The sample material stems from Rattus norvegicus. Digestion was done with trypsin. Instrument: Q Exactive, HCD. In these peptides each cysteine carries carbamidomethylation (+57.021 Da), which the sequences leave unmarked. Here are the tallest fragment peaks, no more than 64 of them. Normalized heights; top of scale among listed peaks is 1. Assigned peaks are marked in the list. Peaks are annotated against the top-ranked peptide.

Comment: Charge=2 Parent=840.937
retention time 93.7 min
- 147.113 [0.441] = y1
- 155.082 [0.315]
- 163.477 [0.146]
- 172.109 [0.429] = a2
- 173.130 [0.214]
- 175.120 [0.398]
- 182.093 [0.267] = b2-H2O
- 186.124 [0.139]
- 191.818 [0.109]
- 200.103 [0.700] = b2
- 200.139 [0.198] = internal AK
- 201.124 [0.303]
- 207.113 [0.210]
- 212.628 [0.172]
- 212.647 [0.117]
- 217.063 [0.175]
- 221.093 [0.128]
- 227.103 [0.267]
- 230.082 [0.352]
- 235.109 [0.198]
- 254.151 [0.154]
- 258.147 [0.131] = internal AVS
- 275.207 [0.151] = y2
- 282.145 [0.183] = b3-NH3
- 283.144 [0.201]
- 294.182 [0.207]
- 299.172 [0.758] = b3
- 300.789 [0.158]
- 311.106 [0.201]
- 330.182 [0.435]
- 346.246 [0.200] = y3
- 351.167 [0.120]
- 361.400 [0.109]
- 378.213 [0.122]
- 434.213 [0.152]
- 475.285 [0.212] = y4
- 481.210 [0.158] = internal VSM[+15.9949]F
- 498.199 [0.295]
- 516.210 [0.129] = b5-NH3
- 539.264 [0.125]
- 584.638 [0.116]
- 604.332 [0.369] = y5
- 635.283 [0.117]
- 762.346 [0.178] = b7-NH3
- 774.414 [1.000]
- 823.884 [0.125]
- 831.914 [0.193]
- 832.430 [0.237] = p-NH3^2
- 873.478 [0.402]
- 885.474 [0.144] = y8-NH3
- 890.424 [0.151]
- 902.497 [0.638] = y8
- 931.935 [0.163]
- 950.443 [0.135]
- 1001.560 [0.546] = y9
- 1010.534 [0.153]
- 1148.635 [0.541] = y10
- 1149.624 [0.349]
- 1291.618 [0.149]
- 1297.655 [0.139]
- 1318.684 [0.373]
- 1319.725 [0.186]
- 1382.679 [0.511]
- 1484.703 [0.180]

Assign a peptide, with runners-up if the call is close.
QAVSM[+15.9949]FVQAVEEAKK
Certainty: 99%